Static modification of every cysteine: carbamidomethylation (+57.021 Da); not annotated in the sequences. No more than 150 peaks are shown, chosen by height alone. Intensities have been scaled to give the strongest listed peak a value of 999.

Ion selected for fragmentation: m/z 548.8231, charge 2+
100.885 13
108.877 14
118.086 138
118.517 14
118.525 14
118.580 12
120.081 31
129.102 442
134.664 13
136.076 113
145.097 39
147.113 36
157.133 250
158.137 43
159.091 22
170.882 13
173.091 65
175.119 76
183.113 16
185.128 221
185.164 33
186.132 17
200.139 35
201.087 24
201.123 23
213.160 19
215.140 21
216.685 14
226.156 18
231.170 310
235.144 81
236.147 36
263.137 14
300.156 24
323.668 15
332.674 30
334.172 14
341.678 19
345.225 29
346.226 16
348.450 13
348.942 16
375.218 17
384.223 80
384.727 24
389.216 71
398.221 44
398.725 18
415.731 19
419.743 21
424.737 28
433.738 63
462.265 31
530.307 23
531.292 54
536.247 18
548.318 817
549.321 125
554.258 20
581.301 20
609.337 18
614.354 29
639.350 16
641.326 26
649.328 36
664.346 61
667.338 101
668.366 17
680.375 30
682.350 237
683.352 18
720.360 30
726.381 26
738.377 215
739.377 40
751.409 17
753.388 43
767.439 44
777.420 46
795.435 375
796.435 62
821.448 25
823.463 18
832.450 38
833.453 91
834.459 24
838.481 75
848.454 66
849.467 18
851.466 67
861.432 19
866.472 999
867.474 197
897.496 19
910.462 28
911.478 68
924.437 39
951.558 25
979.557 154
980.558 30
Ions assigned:
y1	118.09
int(IA-CO)	157.13
int(IA-CO) isotope	158.14
int(IA)	185.13
int(IA) isotope	186.13
y2-H2O	213.16
int(TI)	215.14
b2	226.16
y2	231.17
b8-H2O^2+	332.67
b8^2+	341.68
b9-H2O^2+	389.22
b9^2+	398.22
b9^2+ isotope	398.73
b10-H2O^2+	424.74
b10^2+	433.74
b7	581.30
b8-H2O	664.35
b8	682.35
b8 isotope	683.35
a9	767.44
b9-H2O	777.42
b9	795.44
b9 isotope	796.44
a10	838.48
b10-H2O	848.45
b10	866.47
b10 isotope	867.47
a11	951.56
b11	979.56
b11 isotope	980.56
Hits: {"KPPGGGSTIALV": 0.99}
Calculated mass: 1095.6288 Da
Mass error: +2.6 ppm
Matched intensity: 50%

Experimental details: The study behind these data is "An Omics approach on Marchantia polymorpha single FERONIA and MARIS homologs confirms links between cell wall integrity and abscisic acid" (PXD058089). Sampled organism(s): Marchantia polymorpha. Recorded for this sample: run type: fraction series; material: thallus with rhizoids; pooled conditions: Tak-1, Tak-2, Mpfer-1, Mpmri-1; extract: strong cation exchange fractionation; fraction: SCX fraction 5. Protease used: trypsin. Mass spectrometer: Q Exactive Plus. Fragmentation method: HCD.